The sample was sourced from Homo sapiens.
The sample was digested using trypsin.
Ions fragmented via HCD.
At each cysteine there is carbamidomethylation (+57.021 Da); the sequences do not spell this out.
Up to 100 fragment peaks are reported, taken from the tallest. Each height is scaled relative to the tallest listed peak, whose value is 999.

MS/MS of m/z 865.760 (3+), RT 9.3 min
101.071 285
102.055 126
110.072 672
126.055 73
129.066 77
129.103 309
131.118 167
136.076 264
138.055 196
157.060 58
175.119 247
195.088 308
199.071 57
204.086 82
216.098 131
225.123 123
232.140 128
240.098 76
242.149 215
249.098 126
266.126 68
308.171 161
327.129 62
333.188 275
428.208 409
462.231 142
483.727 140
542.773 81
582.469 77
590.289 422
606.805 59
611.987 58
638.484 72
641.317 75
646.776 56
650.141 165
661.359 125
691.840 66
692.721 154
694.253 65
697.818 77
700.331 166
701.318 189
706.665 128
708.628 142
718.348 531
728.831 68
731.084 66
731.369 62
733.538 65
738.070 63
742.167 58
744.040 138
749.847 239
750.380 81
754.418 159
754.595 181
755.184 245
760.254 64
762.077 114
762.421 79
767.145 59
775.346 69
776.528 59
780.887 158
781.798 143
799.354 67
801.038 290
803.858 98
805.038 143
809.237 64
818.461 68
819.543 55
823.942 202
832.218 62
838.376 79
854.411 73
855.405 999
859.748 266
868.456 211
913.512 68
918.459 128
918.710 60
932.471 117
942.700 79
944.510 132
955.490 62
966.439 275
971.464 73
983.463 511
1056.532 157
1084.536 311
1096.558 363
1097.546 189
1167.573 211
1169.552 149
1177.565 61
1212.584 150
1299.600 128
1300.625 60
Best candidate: LQQDRLNSEQSQALQHQQETGR at M+1 (confidence 0.90)
Modified residues: none
Calculated monoisotopic mass: 2593.2593 Da
Matched intensity: 52%
Cleavages seen: 16 of 21
Species: Homo sapiens
Assigned peaks: 855.405 y7, 110.072 immonium H, 718.348 y6, 983.463 y8, 590.289 y5, 428.208 y7++, 1096.558 y9, 1084.536 b9, 101.071 immonium Q, 966.439 y8-NH3, 333.188 y3, 859.748 prec-NH3+++, 175.119 y1, 242.149 b2, 1167.573 y10, 868.456 b7, 701.318 y6-NH3, 700.331 y6-H2O, 754.418 b6, 1212.584 b10, 462.231 y4, 483.727 y8-NH3++, 216.098 internal QS, 232.140 y2, 102.055 immonium E, 225.123 b2-NH3, 542.773 b9++, 838.376 y7-NH3, 641.317 b11-H2O++, 266.126 internal QH, 691.840 y12++, 955.490 b8, 606.805 b10++